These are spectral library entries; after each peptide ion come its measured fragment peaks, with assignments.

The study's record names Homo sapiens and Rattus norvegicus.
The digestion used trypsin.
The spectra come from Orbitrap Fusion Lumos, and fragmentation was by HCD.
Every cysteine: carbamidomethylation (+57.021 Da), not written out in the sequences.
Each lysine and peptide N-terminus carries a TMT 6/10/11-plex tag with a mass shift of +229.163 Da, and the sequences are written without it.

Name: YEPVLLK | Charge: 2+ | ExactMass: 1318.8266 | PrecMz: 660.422
Peak m/z, Int., label
1164.725, 101, 
1162.718, 109, 
1161.717, 55, 
1090.677, 33, 
1074.553, 72, 
960.509, 67, 
944.571, 33, b6
927.615, 51, y6
909.601, 32, y6-H2O
889.471, 131, 
888.469, 79, 
861.470, 28, 
831.489, 89, b5
831.396, 38, 
803.493, 32, a5
803.437, 27, 
798.571, 286, y5
788.475, 42, 
775.428, 168, 
774.424, 139, 
747.435, 25, 
732.319, 62, 
718.402, 122, b4
717.441, 68, 
701.518, 28, y4
699.431, 74, 
690.408, 87, a4
643.453, 27, 
619.334, 53, b3
616.393, 54, 
602.448, 169, y3
588.396, 33, 
569.254, 28, 
558.348, 107, 
536.248, 26, 
529.358, 39, 
522.280, 328, b2
520.332, 37, 
517.322, 82, 
494.284, 167, a2
489.363, 169, y2
480.759, 73, 
473.332, 39, 
463.310, 28, 
457.300, 131, 
433.300, 29, 
431.191, 40, 
430.289, 85, 
429.306, 39, 
416.274, 56, 
404.163, 35, 
393.236, 157, b1
376.278, 382, y1
365.241, 125, a1
350.218, 36, 
344.216, 101, 
343.257, 61, 
329.241, 83, 
321.698, 32, 
317.205, 28, 
315.262, 28, 
310.215, 65, PVL internal
301.245, 57, 
299.141, 26, 
274.161, 36, 
270.110, 36, 
259.198, 26, 
248.183, 201, 
247.198, 74, 
230.172, 999, whole tag
230.079, 32, 
229.168, 30, 
227.104, 38, 
221.097, 120, 
217.135, 26, 
217.083, 40, 
202.084, 25, 
200.141, 51, 
199.109, 27, 
199.073, 36, 
197.130, 63, 
188.161, 65, 
186.154, 50, 
186.088, 28, 
183.114, 28, 
178.342, 101, 
178.335, 66, 
176.161, 42, 
175.120, 95, 
173.151, 47, 
173.130, 26, 
173.093, 32, 
169.135, 38, 
159.093, 58, 
158.094, 48, 
136.077, 127, imm(Y)
133.044, 44, 
120.082, 63, 
113.071, 26, 
110.072, 66, 
END
Probability: 0.99

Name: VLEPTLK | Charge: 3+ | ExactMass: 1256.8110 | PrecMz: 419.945
Peak m/z, Int., label
816.442, 25, 
769.474, 21, b5
751.462, 50, b5-H2O
740.447, 44, 
739.443, 12, 
725.445, 17, 
687.467, 31, y4
669.463, 13, 
668.423, 30, b4
653.378, 16, 
600.397, 201, 
593.377, 61, 
592.375, 43, 
591.372, 16, 
590.413, 202, y3
572.403, 24, y3-H2O
571.370, 802, b3
570.366, 26, 
556.372, 13, 
553.360, 36, b3-H2O
546.386, 19, 
543.375, 242, a3
522.339, 45, 
521.338, 41, 
520.334, 25, 
515.343, 12, 
506.323, 12, 
489.364, 519, y2
488.361, 18, 
444.269, 15, 
442.327, 873, b2
441.343, 27, 
441.323, 25, 
441.237, 15, LEPT internal
434.305, 21, 
433.302, 18, 
414.331, 121, a2
414.295, 12, 
398.336, 26, 
386.263, 24, 
376.279, 961, y1
375.276, 31, 
370.698, 14, 
359.252, 24, y1-NH3
353.232, 18, 
344.216, 31, 
343.257, 48, 
331.258, 31, 
329.241, 957, b1
328.257, 61, 
328.238, 25, 
316.233, 12, 
315.261, 36, 
313.246, 14, 
301.297, 23, 
301.246, 365, a1
299.290, 18, 
273.214, 13, 
264.137, 21, 
263.194, 17, 
262.186, 41, 
258.194, 17, 
256.152, 20, 
248.183, 215, 
247.199, 85, 
245.183, 21, y2 2+
245.131, 22, 
239.108, 19, 
233.167, 14, 
230.172, 999, whole tag
229.188, 13, 
229.169, 29, 
221.097, 40, 
217.135, 90, 
210.027, 15, 
209.094, 22, 
199.109, 36, PT internal
197.130, 54, 
188.161, 58, 
187.146, 18, 
186.154, 37, 
181.099, 53, PT-H2O internal
178.339, 31, 
176.167, 12, 
176.161, 39, 
175.158, 24, 
175.120, 15, 
173.151, 43, 
171.114, 96, PT-CO internal
169.135, 17, 
153.103, 34, 
149.024, 20, 
141.140, 20, 
136.077, 34, 
125.108, 13, 
120.082, 110, 
116.071, 13, 
112.113, 28, 
110.072, 20, 
102.056, 160, imm(E)
END
Probability: 0.98

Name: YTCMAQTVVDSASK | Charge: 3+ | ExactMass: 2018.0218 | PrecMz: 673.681
Peak m/z, Int., label
1184.567, 33, b8
1166.558, 29, b8-H2O
1085.502, 165, b7
1067.492, 411, b7-H2O
1057.505, 29, a7
1041.470, 68, 
1035.596, 51, y8
984.454, 316, b6
983.446, 18, 
956.461, 55, a6
934.549, 52, y7
932.465, 22, 
873.423, 69, 
856.395, 825, b5
855.394, 22, 
835.477, 416, y6
834.475, 21, 
828.400, 120, a5
817.468, 50, y6-H2O
802.383, 19, 
785.357, 999, b4
784.353, 42, 
757.362, 218, a4
736.409, 619, y5
718.398, 77, y5-H2O
694.349, 46, 
654.316, 944, b3
654.273, 21, 
653.313, 32, 
636.305, 29, b3-H2O
626.322, 104, a3
621.381, 541, y4
620.377, 34, 
610.290, 33, 
609.327, 23, 
603.370, 60, y4-H2O
569.786, 36, 
563.306, 142, 
561.274, 26, 
543.255, 113, 
534.348, 302, y3
534.249, 266, 
521.242, 41, 
520.253, 23, 
516.338, 25, y3-H2O
511.311, 51, 
505.230, 18, 
494.284, 138, b2
476.274, 18, b2-H2O
463.311, 812, y2
445.300, 36, y2-H2O
428.701, 85, 
393.236, 102, b1
393.183, 77, 
376.278, 331, y1
365.241, 37, a1
347.678, 65, 
331.146, 20, MAQ internal
327.662, 71, 
318.656, 57, 
313.665, 23, 
311.174, 18, 
302.189, 18, y4-H2O 2+
302.137, 19, VDS internal
284.126, 70, VDS-H2O internal
283.142, 173, 
266.152, 42, 
266.116, 77, 
256.095, 25, 
249.088, 33, 
248.182, 60, 
238.156, 20, 
230.172, 438, whole tag
230.115, 48, QT internal
229.168, 18, 
215.104, 50, VD internal
213.089, 86, 
212.104, 344, QT-H2O internal
203.068, 31, DS internal
202.120, 20, QT-CO internal
201.125, 84, TV internal
200.104, 85, AQ internal
199.145, 21, VV internal
195.078, 77, 
194.094, 88, 
187.109, 27, VD-CO internal
185.093, 23, 
184.109, 22, 
178.338, 117, 
173.150, 25, 
173.130, 96, TV-CO internal
171.150, 53, VV-CO internal
167.083, 58, 
155.119, 31, 
148.771, 22, 
133.044, 25, imm(C(cam))
120.081, 35, 
116.017, 38, 
104.054, 255, imm(M)
101.072, 100, imm(Q)
END
Probability: 0.99

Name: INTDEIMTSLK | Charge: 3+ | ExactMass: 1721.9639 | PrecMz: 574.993
Peak m/z, Int., label
1046.547, 28, b7
934.461, 16, 
918.484, 16, 
917.439, 20, 
915.505, 270, b6
899.528, 22, 
887.511, 90, a6
869.498, 13, 
808.486, 101, y5
806.405, 59, 
805.390, 27, 
802.420, 999, b5
801.417, 30, 
790.475, 47, y5-H2O
789.376, 16, 
788.394, 14, 
785.391, 16, b5-NH3
774.425, 233, a5
771.466, 82, 
743.471, 15, 
720.380, 20, 
687.427, 23, 
678.347, 63, 
677.445, 292, y4
673.377, 540, b4
672.373, 16, 
659.433, 19, y4-H2O
658.381, 209, 
656.350, 14, b4-NH3
641.423, 17, 
633.418, 16, 
630.388, 29, 
601.392, 16, 
579.277, 98, 
558.384, 17, y3-H2O
558.349, 200, b3
557.416, 14, 
557.365, 83, 
556.367, 15, 
547.380, 22, 
546.385, 19, 
545.296, 196, 
542.313, 63, 
540.338, 26, b3-H2O
530.354, 25, a3
517.301, 22, y7-NH3 2+
489.363, 283, y2
464.250, 97, 
457.301, 93, b2
447.316, 30, 
433.301, 34, 
426.291, 87, 
425.274, 21, 
424.278, 434, 
423.275, 194, 
422.267, 183, 
416.253, 18, 
376.278, 621, y1
375.275, 23, 
363.201, 18, 
343.257, 110, b1
331.257, 15, 
328.186, 15, 
315.261, 45, a1
302.120, 17, 
284.126, 22, 
284.109, 16, 
270.673, 20, 
264.171, 14, 
248.182, 130, 
247.198, 59, 
245.079, 42, DE internal
240.099, 16, 
233.097, 36, MT internal
230.172, 495, whole tag
229.168, 14, 
221.097, 15, 
217.139, 20, 
217.083, 24, TD internal
215.086, 32, MT-H2O internal
205.102, 16, MT-CO internal
199.073, 15, TD-H2O internal
189.088, 30, TS internal
188.161, 21, 
183.114, 18, 
178.341, 20, 
175.157, 17, 
175.120, 47, 
173.151, 28, 
173.130, 40, 
171.078, 29, TS-H2O internal
161.093, 24, TS-CO internal
160.080, 41, 
158.093, 14, 
133.087, 36, 
120.082, 66, 
110.072, 15, 
104.054, 141, imm(M)
102.056, 48, imm(E)
101.072, 34, 
END
Probability: 0.99

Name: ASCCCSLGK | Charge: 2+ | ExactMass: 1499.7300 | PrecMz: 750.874
Peak m/z, Int., label
1346.628, 140, 
1345.628, 120, 
1343.621, 139, 
1342.623, 117, 
1328.614, 22, 
1326.610, 15, 
1325.608, 14, 
1324.600, 11, 
1271.581, 41, 
1251.611, 12, 
1200.544, 64, y8
1143.486, 41, 
1125.474, 28, b8
1113.515, 28, y7
1068.456, 45, b7
1050.445, 13, b7-H2O
1040.458, 58, a7
955.370, 116, b6
953.482, 45, y6
937.358, 29, b6-H2O
927.375, 81, a6
868.338, 79, b5
864.357, 15, 
840.341, 107, a5
793.449, 48, y5
777.325, 21, 
770.410, 10, 
742.367, 11, parent-NH3 2+
733.402, 54, 
732.419, 32, 
725.330, 11, 
708.305, 66, b4
705.370, 12, 
704.423, 15, 
680.310, 66, a4
633.418, 92, y4
622.368, 12, 
617.296, 17, 
595.312, 19, 
593.303, 20, 
548.274, 59, b3
546.386, 70, y3
530.262, 11, b3-H2O
525.354, 56, 
524.352, 37, 
524.089, 14, 
523.347, 19, 
521.266, 19, 
520.279, 70, a3
513.085, 20, 
503.177, 14, 
477.124, 12, 
433.300, 181, y2
408.103, 28, SCC internal
390.092, 14, SCC-H2O internal
388.242, 78, b2
376.278, 181, y1
376.198, 13, 
360.246, 40, a2
338.097, 11, 
321.070, 27, 
317.093, 12, 
313.246, 21, 
301.209, 134, b1
299.083, 11, 
283.072, 16, 
279.180, 10, 
275.173, 14, 
273.214, 135, a1
249.100, 11, 
248.182, 65, 
248.071, 18, 
247.198, 17, 
235.121, 13, 
234.024, 15, 
230.172, 999, whole tag
229.187, 11, 
229.168, 20, 
221.097, 17, 
210.026, 21, 
204.088, 12, 
188.161, 76, 
186.154, 60, 
178.341, 64, 
178.334, 22, 
178.065, 22, 
178.054, 23, 
176.167, 17, 
176.160, 50, 
175.157, 21, 
175.120, 19, 
173.151, 48, 
158.965, 14, 
156.124, 14, 
155.127, 11, 
155.094, 10, 
138.056, 29, 
133.044, 19, imm(C(cam))
120.081, 17, 
110.072, 33, 
END
Probability: 0.99